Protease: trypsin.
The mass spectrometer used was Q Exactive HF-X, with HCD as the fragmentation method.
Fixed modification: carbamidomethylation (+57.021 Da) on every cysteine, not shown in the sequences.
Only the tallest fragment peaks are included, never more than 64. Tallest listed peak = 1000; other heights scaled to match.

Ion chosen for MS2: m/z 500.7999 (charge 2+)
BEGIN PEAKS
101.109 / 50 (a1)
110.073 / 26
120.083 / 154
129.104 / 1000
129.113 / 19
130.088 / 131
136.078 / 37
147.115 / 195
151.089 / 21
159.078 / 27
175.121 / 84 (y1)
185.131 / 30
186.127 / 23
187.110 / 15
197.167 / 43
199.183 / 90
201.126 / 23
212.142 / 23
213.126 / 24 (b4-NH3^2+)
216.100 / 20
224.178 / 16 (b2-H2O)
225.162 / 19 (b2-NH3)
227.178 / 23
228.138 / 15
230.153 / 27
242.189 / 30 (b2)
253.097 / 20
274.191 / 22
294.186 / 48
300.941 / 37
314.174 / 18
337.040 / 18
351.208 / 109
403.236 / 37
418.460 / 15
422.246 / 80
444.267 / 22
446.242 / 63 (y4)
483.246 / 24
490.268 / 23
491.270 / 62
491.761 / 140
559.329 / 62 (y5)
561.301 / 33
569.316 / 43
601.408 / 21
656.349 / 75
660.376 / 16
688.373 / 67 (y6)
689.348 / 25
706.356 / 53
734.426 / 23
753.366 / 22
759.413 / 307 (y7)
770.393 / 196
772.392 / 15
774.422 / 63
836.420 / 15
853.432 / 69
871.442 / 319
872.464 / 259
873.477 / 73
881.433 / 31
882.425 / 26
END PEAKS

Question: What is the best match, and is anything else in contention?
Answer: KLAEIGVDR
Assignment confidence: 0.99
Probable co-eluting peptide: KTNSFAGFK [z=2] - 147.12 y1, 230.15 b2, 294.19 y2, 351.21 y3, 422.25 y4, 569.32 y5, 656.35 y6, 770.39 y7, 853.43 b8, 871.44 y8